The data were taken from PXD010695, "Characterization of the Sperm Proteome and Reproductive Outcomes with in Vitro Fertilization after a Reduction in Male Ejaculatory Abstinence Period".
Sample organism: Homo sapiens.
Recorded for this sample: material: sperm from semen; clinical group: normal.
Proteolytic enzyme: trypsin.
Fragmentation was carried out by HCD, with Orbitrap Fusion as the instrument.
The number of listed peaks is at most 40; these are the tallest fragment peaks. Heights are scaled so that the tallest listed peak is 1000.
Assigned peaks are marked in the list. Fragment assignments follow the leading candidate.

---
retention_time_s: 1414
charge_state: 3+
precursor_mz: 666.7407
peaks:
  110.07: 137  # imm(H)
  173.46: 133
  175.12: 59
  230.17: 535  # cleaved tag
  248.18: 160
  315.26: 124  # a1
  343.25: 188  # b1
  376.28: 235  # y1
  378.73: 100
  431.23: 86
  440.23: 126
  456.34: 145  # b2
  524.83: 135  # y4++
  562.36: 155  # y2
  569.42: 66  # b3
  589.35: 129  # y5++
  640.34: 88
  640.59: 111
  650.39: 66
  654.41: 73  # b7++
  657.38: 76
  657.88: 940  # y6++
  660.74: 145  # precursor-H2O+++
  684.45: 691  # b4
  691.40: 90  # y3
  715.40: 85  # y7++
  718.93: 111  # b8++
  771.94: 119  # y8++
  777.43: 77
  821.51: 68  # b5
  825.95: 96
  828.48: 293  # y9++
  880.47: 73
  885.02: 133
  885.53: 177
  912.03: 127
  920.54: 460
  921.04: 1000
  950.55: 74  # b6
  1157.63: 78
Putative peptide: [+229.1629]-ILLDHEK[+229.1629]EWK[+229.1629] - 99%
Chemical formula: C85[13C]12H155N18[15N]3O23 | Calculated monoisotopic mass: 1997.1918 Da | Precursor mass error: +4.2 ppm | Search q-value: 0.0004 | Protein match: Arginine--tRNA ligase, cytoplasmic (RARS1, P54136) | Residues: 564-573 | Residues the ladder does not order: none